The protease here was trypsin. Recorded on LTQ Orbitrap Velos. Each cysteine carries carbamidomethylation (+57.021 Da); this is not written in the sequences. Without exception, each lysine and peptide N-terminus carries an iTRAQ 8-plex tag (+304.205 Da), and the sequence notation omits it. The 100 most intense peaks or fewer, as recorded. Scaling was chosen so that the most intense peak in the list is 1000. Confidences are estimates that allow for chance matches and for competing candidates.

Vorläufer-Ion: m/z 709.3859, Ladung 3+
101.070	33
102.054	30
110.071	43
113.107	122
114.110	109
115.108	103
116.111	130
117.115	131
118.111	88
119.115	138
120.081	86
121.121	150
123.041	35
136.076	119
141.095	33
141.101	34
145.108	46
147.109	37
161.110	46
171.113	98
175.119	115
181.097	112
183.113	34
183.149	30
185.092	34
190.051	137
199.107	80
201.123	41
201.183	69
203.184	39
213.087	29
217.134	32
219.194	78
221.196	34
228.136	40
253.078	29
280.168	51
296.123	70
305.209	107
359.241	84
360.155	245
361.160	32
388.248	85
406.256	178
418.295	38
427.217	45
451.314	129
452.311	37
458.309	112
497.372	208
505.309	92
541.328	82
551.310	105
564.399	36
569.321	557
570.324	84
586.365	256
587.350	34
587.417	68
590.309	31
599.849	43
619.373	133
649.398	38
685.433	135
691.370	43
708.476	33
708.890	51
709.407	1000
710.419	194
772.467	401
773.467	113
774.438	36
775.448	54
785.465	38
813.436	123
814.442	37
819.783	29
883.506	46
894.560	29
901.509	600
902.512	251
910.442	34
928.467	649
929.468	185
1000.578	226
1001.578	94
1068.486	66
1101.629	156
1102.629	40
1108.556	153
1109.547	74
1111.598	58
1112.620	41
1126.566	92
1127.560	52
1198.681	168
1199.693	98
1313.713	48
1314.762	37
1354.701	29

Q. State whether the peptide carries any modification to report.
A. Negative.

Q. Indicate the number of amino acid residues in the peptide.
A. Residue count: 16.

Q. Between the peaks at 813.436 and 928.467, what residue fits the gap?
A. The interval measures 115.031 and matches aspartate (D), residue mass 115.027.

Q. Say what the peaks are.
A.
- imm. Q, 101.070
- imm. E, 102.054
- reporter, 113.107
- reporter, 114.110
- reporter, 115.108
- reporter, 116.111
- reporter, 117.115
- reporter, 118.111
- reporter, 119.115
- reporter, 121.121
- imm. Y, 136.076
- int(VA), 171.113
- y1, 175.119
- int(PT-H2O), 181.097
- int(TV-H2O), 183.113
- int(DP-CO), 185.092
- int(PT), 199.107
- int(TV), 201.123
- int(DP), 213.087
- int(VQ), 228.136
- y3, 359.241
- int(PFD), 360.155
- int(PFD) isotope, 361.160
- b1, 406.256
- int(PTVE), 427.217
- y4, 458.309
- a2, 541.328
- y10++, 551.310
- b2, 569.321
- b2 isotope, 570.324
- y5, 586.365
- y11++, 599.849
- y6, 685.433
- y7, 772.467
- y7 isotope, 773.467
- b4, 813.436
- b4 isotope, 814.442
- y8-H2O, 883.506
- y8, 901.509
- y8 isotope, 902.512
- b5, 928.467
- b5 isotope, 929.468
- y9, 1000.578
- y9 isotope, 1001.578
- y10, 1101.629
- y10 isotope, 1102.629
- b7-H2O, 1108.556
- b7, 1126.566
- b7 isotope, 1127.560
- y11, 1198.681
- y11 isotope, 1199.693
- y12, 1313.713
- b9, 1354.701

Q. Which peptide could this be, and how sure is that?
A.
1. TYPFDPTVESVQVALR [99%]

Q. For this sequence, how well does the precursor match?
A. The theoretical m/z is 709.3860, which gives an error of -0.2 ppm.

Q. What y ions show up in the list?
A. y1, y3, y4, y5, y6, y7, y8, y9, y10, y11 and y12.

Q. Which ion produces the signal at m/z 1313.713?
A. The signal at m/z 1313.713 corresponds to y12, namely the last 12 residues (DPTVESVQVALR), charge 1+.